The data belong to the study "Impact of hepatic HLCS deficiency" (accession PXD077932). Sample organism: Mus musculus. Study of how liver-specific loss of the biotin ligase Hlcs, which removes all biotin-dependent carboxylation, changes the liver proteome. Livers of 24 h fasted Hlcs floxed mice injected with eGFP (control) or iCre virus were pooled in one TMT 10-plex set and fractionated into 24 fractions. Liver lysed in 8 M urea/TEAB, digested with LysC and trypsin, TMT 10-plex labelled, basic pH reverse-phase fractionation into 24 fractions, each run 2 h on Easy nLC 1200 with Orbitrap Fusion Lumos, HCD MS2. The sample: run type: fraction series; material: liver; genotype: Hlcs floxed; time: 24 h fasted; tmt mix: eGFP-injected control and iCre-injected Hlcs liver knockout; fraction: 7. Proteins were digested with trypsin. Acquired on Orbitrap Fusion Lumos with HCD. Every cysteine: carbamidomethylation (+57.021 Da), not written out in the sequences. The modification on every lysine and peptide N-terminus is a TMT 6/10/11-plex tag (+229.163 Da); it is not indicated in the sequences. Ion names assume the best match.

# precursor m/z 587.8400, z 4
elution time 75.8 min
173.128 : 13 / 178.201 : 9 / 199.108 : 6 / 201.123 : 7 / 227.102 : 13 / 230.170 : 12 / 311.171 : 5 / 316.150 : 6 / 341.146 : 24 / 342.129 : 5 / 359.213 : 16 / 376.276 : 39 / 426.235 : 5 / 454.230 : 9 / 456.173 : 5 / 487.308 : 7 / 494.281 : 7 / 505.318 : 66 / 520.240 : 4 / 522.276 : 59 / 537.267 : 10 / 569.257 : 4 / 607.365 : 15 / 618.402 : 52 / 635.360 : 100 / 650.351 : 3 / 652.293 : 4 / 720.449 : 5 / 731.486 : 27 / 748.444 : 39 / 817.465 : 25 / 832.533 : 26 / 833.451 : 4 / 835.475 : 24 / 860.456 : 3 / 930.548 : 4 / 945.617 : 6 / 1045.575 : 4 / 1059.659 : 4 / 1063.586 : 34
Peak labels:
173.128	internal IS-CO
199.108	internal PE-CO
201.123	internal IS
227.102	internal PE
230.170	whole tag
316.150	internal SLD
341.146	internal PEN
342.129	internal DPE
359.213	b1
376.276	y1
454.230	internal PENL
456.173	internal DPEN
487.308	y2-H2O
494.281	a2
505.318	y2
522.276	b2
607.365	a3
618.402	y3
635.360	b3
720.449	a4
731.486	y4
748.444	b4
817.465	b5-H2O
832.533	y5
835.475	b5
930.548	b6-H2O
945.617	y6
1045.575	b7-H2O
1059.659	y7
1063.586	b7
Ranking:
  EYLISLDPENLTLLEK (99%)
Modifications: only the fixed ones
Chemical formula: C102[13C]8H180N20[15N]2O33
Theoretical neutral mass: 2347.3292 Da
Bonds covered: 13 of 15
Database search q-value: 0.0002
Measured neutral mass: 2347.331 Da